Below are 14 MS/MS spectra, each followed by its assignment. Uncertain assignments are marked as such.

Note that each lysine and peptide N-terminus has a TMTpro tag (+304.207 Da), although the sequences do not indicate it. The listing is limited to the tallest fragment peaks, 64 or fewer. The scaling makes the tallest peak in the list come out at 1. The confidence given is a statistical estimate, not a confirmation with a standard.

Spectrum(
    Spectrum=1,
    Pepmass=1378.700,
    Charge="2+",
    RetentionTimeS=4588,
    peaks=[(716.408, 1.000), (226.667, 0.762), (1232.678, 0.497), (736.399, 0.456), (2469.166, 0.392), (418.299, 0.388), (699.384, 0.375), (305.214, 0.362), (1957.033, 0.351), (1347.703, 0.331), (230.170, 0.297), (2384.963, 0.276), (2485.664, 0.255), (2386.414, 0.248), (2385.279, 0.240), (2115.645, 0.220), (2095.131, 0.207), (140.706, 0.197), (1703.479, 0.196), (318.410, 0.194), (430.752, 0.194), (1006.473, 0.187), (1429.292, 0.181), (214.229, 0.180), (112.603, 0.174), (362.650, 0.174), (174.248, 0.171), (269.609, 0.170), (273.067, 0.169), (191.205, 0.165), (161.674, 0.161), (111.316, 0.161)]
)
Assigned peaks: {"716.408": "y6", "1232.678": "y10", "1347.703": "y11", "418.299": "b1", "736.399": "b4", "699.384": "y6-NH3", "305.214": "whole tag"}
ID: LSCQPM[Oxidation]LSLDDFQLQPPVTFR with an M+1 precursor
Match confidence: 90%
Alternatives: -
Modifications: oxidation on M6
From protein: Nucleoplasmin-3 (NPM3, O75607)
Residues: 103-123
Measured neutral mass: 2755.385 Da (M+1 peak)
Residues whose order the peaks leave open: S2-Q4, P5-D10, F12-Q15, P16-R21

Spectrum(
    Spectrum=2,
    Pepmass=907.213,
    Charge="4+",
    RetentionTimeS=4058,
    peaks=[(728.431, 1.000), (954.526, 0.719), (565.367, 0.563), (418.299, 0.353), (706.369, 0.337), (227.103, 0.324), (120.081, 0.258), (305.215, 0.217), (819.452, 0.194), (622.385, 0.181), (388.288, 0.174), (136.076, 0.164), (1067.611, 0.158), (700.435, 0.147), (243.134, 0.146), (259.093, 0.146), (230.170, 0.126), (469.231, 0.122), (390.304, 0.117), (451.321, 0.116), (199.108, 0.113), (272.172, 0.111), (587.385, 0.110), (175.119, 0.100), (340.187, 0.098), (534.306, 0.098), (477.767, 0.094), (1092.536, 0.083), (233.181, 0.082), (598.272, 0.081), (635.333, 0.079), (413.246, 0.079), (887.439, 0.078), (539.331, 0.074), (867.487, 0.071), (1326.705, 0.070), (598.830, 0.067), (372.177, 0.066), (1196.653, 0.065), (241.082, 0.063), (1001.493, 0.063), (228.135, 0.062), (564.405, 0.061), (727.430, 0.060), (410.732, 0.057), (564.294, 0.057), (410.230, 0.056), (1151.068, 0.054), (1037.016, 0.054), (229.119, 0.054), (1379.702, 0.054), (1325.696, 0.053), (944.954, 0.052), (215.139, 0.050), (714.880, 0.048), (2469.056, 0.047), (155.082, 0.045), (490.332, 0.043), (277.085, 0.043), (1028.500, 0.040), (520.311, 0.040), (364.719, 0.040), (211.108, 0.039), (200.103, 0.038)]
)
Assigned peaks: {"622.385": "y3", "867.487": "y6", "714.880": "y12²⁺", "887.439": "y15²⁺", "944.954": "y16²⁺", "1001.493": "y17²⁺", "1037.016": "y18²⁺", "418.299": "b1", "565.367": "b2", "728.431": "b3", "954.526": "b5", "1067.611": "b6", "1196.653": "b7", "1325.696": "b8", "706.369": "y12-NH3²⁺", "1028.500": "y18-NH3²⁺", "1092.536": "y19-NH3²⁺", "390.304": "a1", "700.435": "a3", "199.108": "PE-CO internal", "200.103": "QA internal", "211.108": "EV-H2O internal", "215.139": "EI-CO internal", "227.103": "PE internal", "228.135": "VQ internal", "229.119": "EV internal", "241.082": "EE-H2O internal", "243.134": "EI internal", "259.093": "EE internal", "340.187": "PEI internal", "372.177": "EIE internal", "469.231": "PEIE internal", "490.332": "GK internal", "598.272": "PEIEE internal", "120.081": "imm. F", "136.076": "imm. Y", "305.215": "whole tag", "1326.705": "b8 isotope"}
ID: IFYPEIEEVQALDDTERGSGGFGSTGKN with an M+1 precursor
Match confidence: 90%
Alternatives: IFYPEIEEVQ[Deamidated]ALDDTERGSGGFGSTGKN, 5%
The extra dalton could be deamidation or an isotope peak.
Modifications: only the fixed ones
From protein: Deoxyuridine 5'-triphosphate nucleotidohydrolase, mitochondrial (DUT, P33316)
Residues: 225-252
Measured neutral mass: 3624.823 Da (M+1 peak)
Residues whose order the peaks leave open: P4-E5, V9-Q10, D14-E16, R17-F22, G23-T25, G26-N28

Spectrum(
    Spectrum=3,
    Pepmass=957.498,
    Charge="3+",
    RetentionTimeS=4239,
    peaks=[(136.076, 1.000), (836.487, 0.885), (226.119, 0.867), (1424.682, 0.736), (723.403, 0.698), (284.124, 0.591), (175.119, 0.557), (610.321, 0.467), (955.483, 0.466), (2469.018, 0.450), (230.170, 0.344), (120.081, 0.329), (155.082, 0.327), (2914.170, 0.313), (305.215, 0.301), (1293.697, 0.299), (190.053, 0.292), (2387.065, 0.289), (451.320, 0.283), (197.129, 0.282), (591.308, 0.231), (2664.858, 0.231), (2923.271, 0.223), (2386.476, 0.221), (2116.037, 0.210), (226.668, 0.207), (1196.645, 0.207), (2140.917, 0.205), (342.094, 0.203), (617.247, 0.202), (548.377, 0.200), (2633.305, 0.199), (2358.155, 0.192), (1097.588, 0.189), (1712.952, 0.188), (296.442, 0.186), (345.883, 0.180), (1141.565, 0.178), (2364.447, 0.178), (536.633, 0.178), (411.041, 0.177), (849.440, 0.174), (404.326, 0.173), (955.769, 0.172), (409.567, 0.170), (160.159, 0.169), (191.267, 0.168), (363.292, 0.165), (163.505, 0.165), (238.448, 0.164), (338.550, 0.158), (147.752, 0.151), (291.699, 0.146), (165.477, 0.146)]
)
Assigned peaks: {"175.119": "y1", "955.483": "y9", "1141.565": "y10", "1424.682": "y13", "610.321": "b3", "723.403": "b4", "836.487": "b5", "284.124": "PGE internal", "305.215": "whole tag"}
ID: SMSLIPTSPQVPGEWPSPEELGAR with an M+1 precursor
Match confidence: 90%
Alternatives: -
Modifications: only the fixed ones
From protein: Protein Smaug homolog 2 (SAMD4B, Q5PRF9)
Residues: 236-259
Measured neutral mass: 2869.472 Da (M+1 peak)
Residues whose order the peaks leave open: S1-S3, P6-V11, P12-E14, P16-A23

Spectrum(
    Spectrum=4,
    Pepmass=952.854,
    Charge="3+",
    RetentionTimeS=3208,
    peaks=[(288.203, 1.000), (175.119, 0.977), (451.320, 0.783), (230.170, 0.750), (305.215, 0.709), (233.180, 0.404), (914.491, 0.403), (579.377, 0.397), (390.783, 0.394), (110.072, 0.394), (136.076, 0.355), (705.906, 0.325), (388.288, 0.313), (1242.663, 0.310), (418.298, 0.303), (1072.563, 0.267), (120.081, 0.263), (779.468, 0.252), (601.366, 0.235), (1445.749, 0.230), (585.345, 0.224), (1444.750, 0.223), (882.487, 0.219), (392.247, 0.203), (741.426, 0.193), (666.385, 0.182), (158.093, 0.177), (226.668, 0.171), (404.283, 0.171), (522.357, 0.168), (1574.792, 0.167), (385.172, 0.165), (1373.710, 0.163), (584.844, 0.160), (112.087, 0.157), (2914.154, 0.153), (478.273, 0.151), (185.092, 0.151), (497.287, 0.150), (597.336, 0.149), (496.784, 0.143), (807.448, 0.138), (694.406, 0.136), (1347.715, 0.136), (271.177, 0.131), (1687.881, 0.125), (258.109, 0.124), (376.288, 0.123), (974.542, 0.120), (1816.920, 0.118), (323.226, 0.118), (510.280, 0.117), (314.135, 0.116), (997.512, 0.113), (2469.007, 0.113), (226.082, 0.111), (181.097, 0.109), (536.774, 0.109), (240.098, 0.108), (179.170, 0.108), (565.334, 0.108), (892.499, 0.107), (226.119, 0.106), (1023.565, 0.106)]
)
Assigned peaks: {"175.119": "y1", "288.203": "y2", "601.366": "y5", "914.491": "y8", "1072.563": "y10", "1242.663": "y12", "1373.710": "y13", "1444.750": "y14", "392.247": "b1", "584.844": "b5²⁺", "705.906": "b7²⁺", "741.426": "b8²⁺", "158.093": "y1-NH3", "271.177": "y2-NH3", "314.135": "PSE internal", "385.172": "PSEA internal", "112.087": "imm. R-NH3", "305.215": "whole tag", "585.345": "b5²⁺ isotope", "1445.749": "y14 isotope"}
ID: SSQKELEAMGLGTPSEAIEIR with an M+2 precursor
Match confidence: 99%
Alternatives: -
Modifications: only the fixed ones
From protein: Isoform 2 of Transforming acidic coiled-coil-containing protein 2 (TACC2, O95359-2)
Residues: 313-333
Measured neutral mass: 2855.540 Da (M+2 peak)
Residues whose order the peaks leave open: S2-E5, L6-E7, G10-L11, G12-T13, P14-E16, A17-E19

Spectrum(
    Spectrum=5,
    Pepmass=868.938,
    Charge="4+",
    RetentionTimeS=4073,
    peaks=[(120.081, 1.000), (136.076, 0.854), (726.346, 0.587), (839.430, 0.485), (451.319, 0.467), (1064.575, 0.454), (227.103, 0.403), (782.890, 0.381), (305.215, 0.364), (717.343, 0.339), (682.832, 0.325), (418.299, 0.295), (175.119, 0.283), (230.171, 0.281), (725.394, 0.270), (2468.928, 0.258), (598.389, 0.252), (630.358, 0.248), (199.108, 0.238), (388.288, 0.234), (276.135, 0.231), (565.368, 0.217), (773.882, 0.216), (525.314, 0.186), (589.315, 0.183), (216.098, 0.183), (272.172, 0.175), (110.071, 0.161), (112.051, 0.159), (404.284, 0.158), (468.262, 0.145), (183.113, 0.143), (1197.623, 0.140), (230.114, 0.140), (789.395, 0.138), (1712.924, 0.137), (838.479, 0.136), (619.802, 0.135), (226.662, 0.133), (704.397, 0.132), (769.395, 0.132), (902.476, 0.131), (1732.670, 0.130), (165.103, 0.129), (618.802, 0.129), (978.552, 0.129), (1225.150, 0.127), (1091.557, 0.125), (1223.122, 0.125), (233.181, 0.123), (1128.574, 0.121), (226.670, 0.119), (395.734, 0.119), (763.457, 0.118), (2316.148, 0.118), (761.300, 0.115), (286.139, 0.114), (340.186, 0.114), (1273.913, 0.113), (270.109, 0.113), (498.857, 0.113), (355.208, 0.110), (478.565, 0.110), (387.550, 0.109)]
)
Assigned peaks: {"175.119": "y1", "272.172": "y2", "589.315": "y5", "789.395": "y7", "902.476": "y8", "1128.574": "y10", "704.397": "b3", "618.802": "b8²⁺", "682.832": "b9²⁺", "726.346": "b10²⁺", "782.890": "b11²⁺", "839.430": "b12²⁺", "355.208": "y3-CH4SO", "525.314": "y5-CH4SO", "725.394": "y7-CH4SO", "838.479": "y8-CH4SO", "1064.575": "y10-CH4SO", "717.343": "b10-H2O²⁺", "773.882": "b11-H2O²⁺", "340.186": "PEI internal", "120.081": "imm. F", "136.076": "imm. Y", "305.215": "whole tag"}
ID: QRDSEMGQQSLLFQIDYPEIAEGIM[Oxidation]PR with an M+1 precursor
Match confidence: 85%
Alternatives: -
Modifications: oxidation on M25
From protein: Splicing factor 3A subunit 2 (SF3A2, Q15428)
Residues: 122-148
Measured neutral mass: 3471.723 Da (M+1 peak)
Residues whose order the peaks leave open: Q1-D3, S4-Q8, F13-Y17, P18-E19, A21-E22, G23-M25

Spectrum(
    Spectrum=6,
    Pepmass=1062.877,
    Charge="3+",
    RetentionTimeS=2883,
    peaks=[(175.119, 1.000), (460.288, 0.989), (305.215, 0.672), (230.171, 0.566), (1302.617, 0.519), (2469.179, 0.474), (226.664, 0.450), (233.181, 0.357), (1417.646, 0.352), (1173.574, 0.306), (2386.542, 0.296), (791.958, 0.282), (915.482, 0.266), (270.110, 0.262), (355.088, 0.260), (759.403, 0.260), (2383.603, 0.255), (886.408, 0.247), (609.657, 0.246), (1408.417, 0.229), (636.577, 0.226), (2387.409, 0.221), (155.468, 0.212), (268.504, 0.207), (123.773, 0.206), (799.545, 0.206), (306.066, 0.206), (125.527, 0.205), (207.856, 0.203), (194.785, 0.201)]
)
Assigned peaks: {"175.119": "y1", "460.288": "y4", "759.403": "y7", "915.482": "y9", "1173.574": "y11", "1302.617": "y12", "1417.646": "y13", "791.958": "b9²⁺", "305.215": "whole tag"}
ID: LMNKSIEGTADDEEEGVSPDTAIR with an M+1 precursor
Match confidence: 90%
Alternatives: -
Modifications: only the fixed ones
From protein: Sister chromatid cohesion protein PDS5 homolog A (PDS5A, Q29RF7)
Residues: 634-657
Measured neutral mass: 3185.609 Da (M+1 peak)
Residues whose order the peaks leave open: L1-T9, A10-D11, G16-V17, S18-D20, T21-I23

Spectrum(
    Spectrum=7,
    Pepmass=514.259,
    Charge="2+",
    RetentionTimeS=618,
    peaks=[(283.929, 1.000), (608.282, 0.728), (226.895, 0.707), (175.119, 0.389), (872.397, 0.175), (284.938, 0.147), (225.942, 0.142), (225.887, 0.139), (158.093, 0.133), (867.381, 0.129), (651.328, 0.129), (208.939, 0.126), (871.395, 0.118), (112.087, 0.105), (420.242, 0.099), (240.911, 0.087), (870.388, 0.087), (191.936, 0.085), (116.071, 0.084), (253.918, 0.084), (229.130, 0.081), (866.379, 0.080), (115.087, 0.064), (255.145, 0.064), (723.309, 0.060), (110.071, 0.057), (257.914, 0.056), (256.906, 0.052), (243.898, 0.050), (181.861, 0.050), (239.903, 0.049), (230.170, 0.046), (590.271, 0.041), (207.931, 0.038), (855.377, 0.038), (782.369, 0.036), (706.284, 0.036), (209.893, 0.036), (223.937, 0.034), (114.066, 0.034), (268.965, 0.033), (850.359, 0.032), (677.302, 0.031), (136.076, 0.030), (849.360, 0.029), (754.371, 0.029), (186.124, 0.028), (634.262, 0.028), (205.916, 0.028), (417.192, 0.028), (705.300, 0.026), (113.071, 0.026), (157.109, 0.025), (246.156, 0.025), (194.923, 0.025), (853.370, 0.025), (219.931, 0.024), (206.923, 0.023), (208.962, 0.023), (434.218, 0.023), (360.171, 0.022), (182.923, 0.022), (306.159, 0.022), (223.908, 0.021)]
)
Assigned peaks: {"175.119": "y1", "246.156": "y2", "434.218": "y4", "608.282": "y6", "420.242": "b1", "651.328": "b4", "782.369": "b5", "157.109": "y1-H2O", "158.093": "y1-NH3", "229.130": "y2-NH3", "360.171": "y3-NH3", "417.192": "y4-NH3", "590.271": "y6-H2O", "754.371": "a5", "112.087": "imm. R-NH3"}
ID: N[Deamidated]SSGMAR
Match confidence: 99%
Alternatives: -
Modifications: deamidation on N1
From protein: Protein DEK (DEK, P35659)
Residues: 209-215
Measured neutral mass: 1026.503 Da
Residues whose order the peaks leave open: none

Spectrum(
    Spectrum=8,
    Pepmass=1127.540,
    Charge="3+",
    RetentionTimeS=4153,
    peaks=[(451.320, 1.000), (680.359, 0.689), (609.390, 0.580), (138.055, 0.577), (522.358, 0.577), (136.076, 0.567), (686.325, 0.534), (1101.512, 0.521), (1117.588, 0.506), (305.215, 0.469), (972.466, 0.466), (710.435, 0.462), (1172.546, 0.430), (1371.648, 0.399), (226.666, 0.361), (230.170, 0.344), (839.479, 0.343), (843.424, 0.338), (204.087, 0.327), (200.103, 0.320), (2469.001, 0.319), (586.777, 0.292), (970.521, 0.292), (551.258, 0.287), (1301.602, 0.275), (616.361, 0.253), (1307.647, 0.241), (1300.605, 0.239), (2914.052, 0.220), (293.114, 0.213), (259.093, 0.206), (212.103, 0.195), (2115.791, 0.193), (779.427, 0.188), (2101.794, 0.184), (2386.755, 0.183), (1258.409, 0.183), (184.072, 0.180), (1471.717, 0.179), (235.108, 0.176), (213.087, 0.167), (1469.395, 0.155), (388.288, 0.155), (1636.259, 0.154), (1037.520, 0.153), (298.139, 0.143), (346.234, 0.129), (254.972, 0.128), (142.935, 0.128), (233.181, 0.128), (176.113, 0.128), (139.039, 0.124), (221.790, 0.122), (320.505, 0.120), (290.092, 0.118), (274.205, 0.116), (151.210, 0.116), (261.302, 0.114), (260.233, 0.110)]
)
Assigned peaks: {"451.320": "y1", "522.358": "y2", "609.390": "y3", "710.435": "y4", "839.479": "y5", "970.521": "y6", "1117.588": "y7", "680.359": "b3", "843.424": "b4", "972.466": "b5", "1101.512": "b6", "1172.546": "b7", "1300.605": "b8", "1371.648": "b9", "616.361": "b3-CH4SO", "779.427": "b4-CH4SO", "1307.647": "b9-CH4SO", "200.103": "AQ internal", "235.108": "AY internal", "259.093": "EE internal", "293.114": "EY internal", "136.076": "imm. Y", "305.215": "whole tag", "1301.602": "b8 isotope"}
ID: M[Oxidation]VEYEEAQAYADDNSLLFMETSAK with an M+1 precursor
Match confidence: 65%
Alternatives: M[Oxidation]VEYEEAQAYADDN[Deamidated]SLLFMETSAK, 35%
The extra dalton could be deamidation or an isotope peak.
From protein: Ras-related protein Rab-5B (RAB5B, P61020)
Residues: 142-165
Measured neutral mass: 3379.598 Da (M+1 peak)

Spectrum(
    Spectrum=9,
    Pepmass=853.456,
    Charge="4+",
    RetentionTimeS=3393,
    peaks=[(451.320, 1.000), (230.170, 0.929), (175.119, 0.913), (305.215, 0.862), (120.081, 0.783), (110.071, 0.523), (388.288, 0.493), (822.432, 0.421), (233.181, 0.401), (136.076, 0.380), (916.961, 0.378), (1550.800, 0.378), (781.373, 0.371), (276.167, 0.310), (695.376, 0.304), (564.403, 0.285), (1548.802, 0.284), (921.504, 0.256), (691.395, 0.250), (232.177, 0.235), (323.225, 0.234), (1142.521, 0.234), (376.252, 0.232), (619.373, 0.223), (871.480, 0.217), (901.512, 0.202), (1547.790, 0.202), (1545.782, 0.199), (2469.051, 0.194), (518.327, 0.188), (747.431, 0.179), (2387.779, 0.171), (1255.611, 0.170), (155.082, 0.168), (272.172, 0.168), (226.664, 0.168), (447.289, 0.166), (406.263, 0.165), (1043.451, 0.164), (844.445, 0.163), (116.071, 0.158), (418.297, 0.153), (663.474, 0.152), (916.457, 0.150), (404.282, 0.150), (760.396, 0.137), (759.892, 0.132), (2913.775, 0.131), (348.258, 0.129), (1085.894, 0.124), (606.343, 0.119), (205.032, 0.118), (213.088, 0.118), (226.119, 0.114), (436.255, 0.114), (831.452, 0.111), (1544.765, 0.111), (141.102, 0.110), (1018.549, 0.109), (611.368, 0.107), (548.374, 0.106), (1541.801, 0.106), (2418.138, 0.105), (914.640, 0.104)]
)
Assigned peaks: {"175.119": "y1", "695.376": "y11²⁺", "759.892": "y12²⁺", "916.457": "y15²⁺", "376.252": "b1", "447.289": "b2", "518.327": "b3", "619.373": "b4", "747.431": "b5", "871.480": "y7-NH3", "1018.549": "y8-NH3", "831.452": "b11-NH3²⁺", "348.258": "a1", "120.081": "imm. F", "305.215": "whole tag", "760.396": "y12²⁺ isotope", "916.961": "y15²⁺ isotope"}
ID: AAATQPDAKDTPDEPWAFPAREFLR with an M+2 precursor
Match confidence: 90%
Alternatives: -
Modifications: only the fixed ones
From protein: Staphylococcal nuclease domain-containing protein 1 (SND1, Q7KZF4)
Residues: 63-87
Measured neutral mass: 3409.795 Da (M+2 peak)
Residues whose order the peaks leave open: P6-D10, T11-D13, P15-L24

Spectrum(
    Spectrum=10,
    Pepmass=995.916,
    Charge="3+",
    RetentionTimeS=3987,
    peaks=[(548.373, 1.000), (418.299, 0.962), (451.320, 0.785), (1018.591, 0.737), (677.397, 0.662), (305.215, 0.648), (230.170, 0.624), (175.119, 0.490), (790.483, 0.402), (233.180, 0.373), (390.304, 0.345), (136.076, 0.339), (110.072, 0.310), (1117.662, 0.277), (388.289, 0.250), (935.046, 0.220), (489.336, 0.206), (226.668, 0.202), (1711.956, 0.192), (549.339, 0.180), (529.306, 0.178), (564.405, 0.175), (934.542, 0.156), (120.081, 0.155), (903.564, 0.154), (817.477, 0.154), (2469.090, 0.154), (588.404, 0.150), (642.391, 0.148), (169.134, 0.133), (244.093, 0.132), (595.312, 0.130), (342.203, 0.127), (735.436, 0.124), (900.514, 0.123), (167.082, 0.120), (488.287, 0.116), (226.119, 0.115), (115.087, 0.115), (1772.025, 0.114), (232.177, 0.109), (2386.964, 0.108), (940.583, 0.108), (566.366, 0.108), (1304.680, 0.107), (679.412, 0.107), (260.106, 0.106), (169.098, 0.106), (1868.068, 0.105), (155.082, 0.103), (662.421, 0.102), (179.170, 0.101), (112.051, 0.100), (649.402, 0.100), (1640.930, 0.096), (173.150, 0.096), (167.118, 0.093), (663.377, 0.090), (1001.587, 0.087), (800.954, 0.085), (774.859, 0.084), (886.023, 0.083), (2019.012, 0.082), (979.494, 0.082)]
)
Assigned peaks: {"451.320": "y1", "564.405": "y2", "940.583": "y6", "886.023": "y11²⁺", "1868.068": "y12", "934.542": "y12²⁺", "418.299": "b1", "549.339": "b2", "677.397": "b3", "790.483": "b4", "903.564": "b5", "1018.591": "b6", "1117.662": "b7", "390.304": "a1", "649.402": "a3", "342.203": "LLD internal", "136.076": "imm. Y", "305.215": "whole tag", "935.046": "y12²⁺ isotope"}
ID: IMQLLDVPPGEDKGGYVIK with an M+1 precursor
Match confidence: 99%
Alternatives: -
Modifications: only the fixed ones
From protein: Phenylalanine--tRNA ligase beta subunit (FARSB, Q9NSD9)
Residues: 518-536
Measured neutral mass: 2984.726 Da (M+1 peak)
Residues whose order the peaks leave open: P9-K13, G14-V17

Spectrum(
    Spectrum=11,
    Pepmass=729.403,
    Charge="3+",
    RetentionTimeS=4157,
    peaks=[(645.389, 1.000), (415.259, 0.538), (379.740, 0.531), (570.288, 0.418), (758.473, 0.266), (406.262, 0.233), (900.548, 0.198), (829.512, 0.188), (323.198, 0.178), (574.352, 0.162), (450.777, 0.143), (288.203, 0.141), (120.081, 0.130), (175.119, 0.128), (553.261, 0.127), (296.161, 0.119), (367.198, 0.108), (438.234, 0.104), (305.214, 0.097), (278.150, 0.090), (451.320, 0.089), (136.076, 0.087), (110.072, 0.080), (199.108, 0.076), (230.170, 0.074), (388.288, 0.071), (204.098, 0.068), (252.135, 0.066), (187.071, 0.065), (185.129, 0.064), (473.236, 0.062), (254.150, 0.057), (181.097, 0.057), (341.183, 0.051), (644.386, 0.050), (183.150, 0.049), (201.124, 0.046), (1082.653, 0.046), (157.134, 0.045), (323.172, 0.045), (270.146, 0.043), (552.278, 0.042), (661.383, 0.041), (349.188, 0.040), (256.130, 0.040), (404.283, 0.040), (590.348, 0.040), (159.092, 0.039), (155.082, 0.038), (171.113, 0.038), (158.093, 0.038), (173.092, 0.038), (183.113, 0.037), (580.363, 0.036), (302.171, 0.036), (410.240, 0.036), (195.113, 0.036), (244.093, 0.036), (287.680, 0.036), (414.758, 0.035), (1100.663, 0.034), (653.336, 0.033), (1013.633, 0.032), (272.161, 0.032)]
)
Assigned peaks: {"204.098": "y2", "473.236": "y5", "570.288": "y6", "406.262": "b1", "574.352": "b3", "645.389": "b4", "758.473": "b5", "829.512": "b6", "900.548": "b7", "1013.633": "b8", "1100.663": "b9", "187.071": "y2-NH3", "552.278": "y6-H2O", "553.261": "y6-NH3", "1082.653": "b9-H2O", "155.082": "TA-H2O internal", "157.134": "AL-CO internal", "171.113": "TP-CO internal", "173.092": "TA internal", "181.097": "TP-H2O internal", "183.113": "LS-H2O internal", "185.129": "AL internal", "195.113": "PP internal", "199.108": "TP internal", "201.124": "LS internal", "252.135": "PTA-H2O internal", "254.150": "ALS-H2O internal", "256.130": "GTP internal", "270.146": "PTA internal", "272.161": "ALS internal", "278.150": "TPP-H2O internal", "296.161": "TPP internal", "302.171": "SLT internal", "341.183": "PTAA internal", "367.198": "PPTA internal", "438.234": "PPTAA internal", "305.214": "whole tag"}
ID: TPAALAALSLTGSGTPPTAAN
Match confidence: 99%
Alternatives: -
Modifications: only the fixed ones
From protein: Serine/arginine repetitive matrix protein 2 (SRRM2, Q9UQ35)
Residues: 2302-2322
Measured neutral mass: 2185.187 Da
Residues whose order the peaks leave open: P2-A3, L10-T15, P17-A19, A20-N21

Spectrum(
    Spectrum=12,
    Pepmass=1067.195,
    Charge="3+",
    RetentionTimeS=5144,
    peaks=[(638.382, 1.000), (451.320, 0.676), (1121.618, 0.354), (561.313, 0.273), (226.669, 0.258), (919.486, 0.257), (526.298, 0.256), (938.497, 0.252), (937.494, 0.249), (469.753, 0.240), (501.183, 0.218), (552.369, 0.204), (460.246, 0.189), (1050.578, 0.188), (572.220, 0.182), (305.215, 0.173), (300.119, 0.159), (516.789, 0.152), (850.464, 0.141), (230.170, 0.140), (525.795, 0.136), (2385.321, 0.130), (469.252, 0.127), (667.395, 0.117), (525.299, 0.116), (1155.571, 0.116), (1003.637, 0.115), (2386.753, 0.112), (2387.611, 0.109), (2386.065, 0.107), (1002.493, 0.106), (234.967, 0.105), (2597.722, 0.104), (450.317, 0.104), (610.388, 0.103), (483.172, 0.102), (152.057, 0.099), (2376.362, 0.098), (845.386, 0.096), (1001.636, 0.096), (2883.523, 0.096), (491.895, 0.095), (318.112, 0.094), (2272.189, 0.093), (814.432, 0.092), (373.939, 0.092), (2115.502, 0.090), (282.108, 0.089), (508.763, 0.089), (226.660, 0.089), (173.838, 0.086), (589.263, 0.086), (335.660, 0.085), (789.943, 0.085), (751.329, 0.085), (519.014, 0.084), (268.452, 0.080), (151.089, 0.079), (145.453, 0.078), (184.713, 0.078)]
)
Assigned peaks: {"451.320": "y1", "552.369": "y2", "667.395": "y3", "814.432": "y4", "1002.493": "y6", "525.299": "b2", "638.382": "b3", "850.464": "b5", "937.494": "b6", "1050.578": "b7", "1121.618": "b8", "938.497": "y6-CH4SO", "919.486": "b6-H2O", "610.388": "a3", "282.108": "PDS-H2O internal", "300.119": "PDS internal", "318.112": "EMG internal", "305.215": "whole tag", "526.298": "b2 isotope"}
ID: YGLPDSLAILSEMGEVTDGMM[Oxidation]DTK with an M+2 precursor
Match confidence: 85%
Alternatives: -
Modifications: oxidation on M21
From protein: PAT complex subunit CCDC47 (CCDC47, Q96A33)
Residues: 293-316
Measured neutral mass: 3198.563 Da (M+2 peak)
Residues whose order the peaks leave open: Y1-G2, P4-D5, I9-D18, G19-M20

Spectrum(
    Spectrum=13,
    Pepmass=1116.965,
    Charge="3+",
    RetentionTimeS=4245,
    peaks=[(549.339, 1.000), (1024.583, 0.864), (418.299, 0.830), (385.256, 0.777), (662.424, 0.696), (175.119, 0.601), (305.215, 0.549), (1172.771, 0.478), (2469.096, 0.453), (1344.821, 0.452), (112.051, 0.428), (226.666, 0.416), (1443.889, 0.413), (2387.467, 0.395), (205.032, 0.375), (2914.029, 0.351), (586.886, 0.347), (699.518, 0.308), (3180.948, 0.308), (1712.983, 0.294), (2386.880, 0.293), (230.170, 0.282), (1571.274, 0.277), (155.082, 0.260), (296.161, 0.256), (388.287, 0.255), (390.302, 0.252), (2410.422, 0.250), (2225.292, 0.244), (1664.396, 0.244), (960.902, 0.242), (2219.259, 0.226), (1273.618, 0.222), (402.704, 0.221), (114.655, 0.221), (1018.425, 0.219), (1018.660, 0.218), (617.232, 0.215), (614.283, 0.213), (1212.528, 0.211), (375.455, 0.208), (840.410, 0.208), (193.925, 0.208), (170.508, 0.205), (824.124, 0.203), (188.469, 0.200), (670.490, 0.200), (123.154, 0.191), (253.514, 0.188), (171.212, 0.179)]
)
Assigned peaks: {"175.119": "y1", "385.256": "y3", "1172.771": "y7", "586.886": "y7²⁺", "1344.821": "y9", "1443.889": "y10", "418.299": "b1", "549.339": "b2", "662.424": "b3", "1024.583": "b7", "390.302": "a1", "296.161": "PPT internal", "305.215": "whole tag"}
ID: IMLFTGGPPTQGPGM[Oxidation]VVGDELKIPIR with an M+1 precursor
Match confidence: 80%
Alternatives: IMLFTGGPPTQGP[Oxidation]GMVVGDELKIPIR with an M+1 precursor, 5%
Too few site-determining ions to place the modification firmly.
From protein: Protein transport protein Sec23B (SEC23B, Q15437)
Residues: 288-313
Measured neutral mass: 3347.873 Da (M+1 peak)

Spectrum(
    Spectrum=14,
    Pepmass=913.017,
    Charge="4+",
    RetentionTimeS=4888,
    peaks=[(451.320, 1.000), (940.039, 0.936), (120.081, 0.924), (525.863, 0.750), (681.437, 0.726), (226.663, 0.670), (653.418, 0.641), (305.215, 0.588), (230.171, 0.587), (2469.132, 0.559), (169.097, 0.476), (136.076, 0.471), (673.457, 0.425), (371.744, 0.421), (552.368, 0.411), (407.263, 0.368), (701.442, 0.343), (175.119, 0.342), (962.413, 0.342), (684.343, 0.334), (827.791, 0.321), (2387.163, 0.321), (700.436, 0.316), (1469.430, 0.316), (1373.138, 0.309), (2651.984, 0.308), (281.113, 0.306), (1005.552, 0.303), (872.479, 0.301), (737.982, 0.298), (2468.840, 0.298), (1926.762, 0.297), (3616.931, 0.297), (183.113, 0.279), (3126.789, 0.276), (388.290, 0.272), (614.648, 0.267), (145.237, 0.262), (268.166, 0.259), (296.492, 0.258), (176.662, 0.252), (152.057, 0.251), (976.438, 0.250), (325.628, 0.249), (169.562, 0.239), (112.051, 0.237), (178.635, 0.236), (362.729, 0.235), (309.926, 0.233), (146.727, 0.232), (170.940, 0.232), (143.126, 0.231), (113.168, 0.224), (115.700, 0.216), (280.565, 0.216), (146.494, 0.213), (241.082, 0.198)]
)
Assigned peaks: {"451.320": "y1", "552.368": "y2", "653.418": "y3", "525.863": "b4²⁺", "681.437": "b7²⁺", "737.982": "b8²⁺", "940.039": "b12²⁺", "1005.552": "b13²⁺", "305.215": "whole tag"}
ID: KISIPVDISDSDMMLNIINSSITTK with an M+1 precursor
Match confidence: 80%
Alternatives: KISIPVDISDSDMMLN[Deamidated]IINSSITTK, 5%
The extra dalton could be deamidation or an isotope peak.
From protein: T-complex protein 1 subunit gamma (CCT3, P49368)
Residues: 139-163
Measured neutral mass: 3648.039 Da (M+1 peak)

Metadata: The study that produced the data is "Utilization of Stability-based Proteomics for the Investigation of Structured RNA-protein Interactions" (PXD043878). Sample: Homo sapiens. Proteins were cut into peptides with trypsin. The fragmentation method was HCD, and the measurements were made on Orbitrap Exploris 480.